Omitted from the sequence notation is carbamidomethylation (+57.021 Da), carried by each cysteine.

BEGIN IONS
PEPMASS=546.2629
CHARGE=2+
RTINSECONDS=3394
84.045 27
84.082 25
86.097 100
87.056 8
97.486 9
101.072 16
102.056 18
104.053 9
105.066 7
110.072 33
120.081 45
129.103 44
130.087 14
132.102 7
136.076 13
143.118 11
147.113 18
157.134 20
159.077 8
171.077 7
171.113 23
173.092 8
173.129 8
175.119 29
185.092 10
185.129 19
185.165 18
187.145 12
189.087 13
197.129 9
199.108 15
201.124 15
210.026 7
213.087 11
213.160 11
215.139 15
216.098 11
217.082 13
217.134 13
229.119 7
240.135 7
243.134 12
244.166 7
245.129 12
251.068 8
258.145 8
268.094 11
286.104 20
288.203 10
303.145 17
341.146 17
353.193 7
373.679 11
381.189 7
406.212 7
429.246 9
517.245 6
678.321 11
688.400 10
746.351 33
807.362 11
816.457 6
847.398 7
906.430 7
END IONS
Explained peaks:
84.045,Q-NH3 immonium
84.082,K-NH3 immonium
101.072,Q immonium
104.053,M immonium
120.081,F immonium
129.103,y_1-H2O
130.087,y_1-NH3
147.113,y_1
217.134,a_2
245.129,b_2
258.145,y_2-NH3
373.679,y_6^2
406.212,y_3
517.245,y_4-NH3
746.351,y_6
847.398,y_7
Candidates, best first:
  FPTPDQMQK: 95%
PTMs: none; Formula: C48H74N12O15S; Calculated mass: 1090.5117 Da; Precursor error: -0.4 ppm; Cleavages seen: 4 of 8; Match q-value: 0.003; Observed mass: 1090.511 Da; Residues the ladder does not order: F1-P2, P4-Q6, M7-Q8

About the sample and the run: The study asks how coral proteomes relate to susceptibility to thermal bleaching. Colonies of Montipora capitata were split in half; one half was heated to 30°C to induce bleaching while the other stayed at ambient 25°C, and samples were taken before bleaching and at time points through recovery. Digestion was done with trypsin. These are HCD spectra acquired on Q Exactive.